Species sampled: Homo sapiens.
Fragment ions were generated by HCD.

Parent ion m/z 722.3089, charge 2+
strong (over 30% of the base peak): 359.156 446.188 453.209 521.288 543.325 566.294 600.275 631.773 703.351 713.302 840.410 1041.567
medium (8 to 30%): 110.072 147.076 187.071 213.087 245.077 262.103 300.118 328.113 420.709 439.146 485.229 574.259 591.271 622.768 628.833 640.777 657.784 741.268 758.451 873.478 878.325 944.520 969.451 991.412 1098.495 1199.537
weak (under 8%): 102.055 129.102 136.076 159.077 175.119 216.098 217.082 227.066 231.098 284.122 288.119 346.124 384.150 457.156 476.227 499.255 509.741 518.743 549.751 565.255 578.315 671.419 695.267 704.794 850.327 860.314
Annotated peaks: 453.209 y3, 566.294 y4, 703.351 y5, 840.410 y6, 420.709 y6²⁺, 969.451 y7, 485.229 y7²⁺, 1098.495 y8, 549.751 y8²⁺, 1199.537 y9, 600.275 y9²⁺, 657.784 y10²⁺, 245.077 b2, 346.124 b3, 741.268 b6, 878.325 b7, 991.412 b8, 574.259 b9²⁺, 631.773 b10²⁺, 476.227 y7-H2O²⁺, 591.271 y9-H2O²⁺, 227.066 b2-H2O, 328.113 b3-H2O, 457.156 b4-H2O, 860.314 b7-H2O, 565.255 b9-H2O²⁺, 622.768 b10-H2O²⁺, 102.055 a1, 217.082 a2, 850.327 a7, 713.302 precursor-H2O²⁺, 213.087 internal TE-H2O, 231.098 internal TE, 110.072 imm(H), 136.076 imm(Y)
Potential peptides:
* EDTEEHHLRDY - 99%
Elemental formula: C60H86N18O24
Calculated monoisotopic mass: 1442.6062 Da
Mass error: -2.1 ppm
Share of listed intensity explained: 61%
Neutral mass: 1442.603 Da
Order taken from the database: none